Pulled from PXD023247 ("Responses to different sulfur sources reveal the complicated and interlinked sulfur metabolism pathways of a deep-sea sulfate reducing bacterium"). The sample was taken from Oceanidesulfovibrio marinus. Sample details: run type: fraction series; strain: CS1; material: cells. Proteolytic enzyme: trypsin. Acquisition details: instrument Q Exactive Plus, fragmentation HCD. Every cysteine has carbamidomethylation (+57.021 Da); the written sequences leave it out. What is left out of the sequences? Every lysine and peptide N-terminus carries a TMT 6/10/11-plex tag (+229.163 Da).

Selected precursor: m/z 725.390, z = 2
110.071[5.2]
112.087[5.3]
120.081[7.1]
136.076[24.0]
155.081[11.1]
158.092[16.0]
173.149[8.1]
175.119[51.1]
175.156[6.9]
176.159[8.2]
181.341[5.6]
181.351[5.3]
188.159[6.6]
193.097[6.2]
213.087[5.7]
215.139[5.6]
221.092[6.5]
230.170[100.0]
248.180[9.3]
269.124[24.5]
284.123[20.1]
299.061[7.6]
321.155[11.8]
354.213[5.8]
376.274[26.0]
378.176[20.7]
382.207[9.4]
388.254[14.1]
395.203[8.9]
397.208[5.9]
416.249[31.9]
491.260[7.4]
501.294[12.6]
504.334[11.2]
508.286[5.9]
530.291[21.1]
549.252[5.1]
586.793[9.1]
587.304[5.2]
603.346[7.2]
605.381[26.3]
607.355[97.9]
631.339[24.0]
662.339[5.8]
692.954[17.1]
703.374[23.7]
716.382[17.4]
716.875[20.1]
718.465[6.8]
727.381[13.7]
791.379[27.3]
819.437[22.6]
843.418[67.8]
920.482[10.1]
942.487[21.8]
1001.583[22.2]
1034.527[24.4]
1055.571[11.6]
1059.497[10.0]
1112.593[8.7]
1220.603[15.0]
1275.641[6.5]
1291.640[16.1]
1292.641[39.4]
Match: WNTPDVIGYR (firm)
Elemental formula: C64[13C]4H101N16[15N]O18
Theoretical neutral mass: 1448.7615 Da
Explained intensity: 60%
Bonds covered: 8 of 9
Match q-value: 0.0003
Protein's organism: Oceanidesulfovibrio marinus
Ions assigned: 112.09 [imm. R-NH3]; 136.08 [imm. Y]; 158.09 [y1-NH3]; 175.12 [y1]; 193.10 [internal-GY-CO]; 213.09 [internal-PD]; 221.09 [internal-GY]; 230.17 [intact tag]; 321.16 [y2-NH3]; 378.18 [y3-NH3]; 388.25 [a1]; 395.20 [y3]; 416.25 [b1]; 491.26 [y4-NH3]; 508.29 [y4]; 530.29 [b2]; 603.35 [a3]; 607.36 [y5]; 631.34 [b3]; 716.38 [precursor-H2O++]; 716.88 [precursor-NH3++]; 819.44 [y7]; 843.42 [b5]; 920.48 [y8]; 942.49 [b6]; 1034.53 [y9]; 1055.57 [b7]; 1112.59 [b8]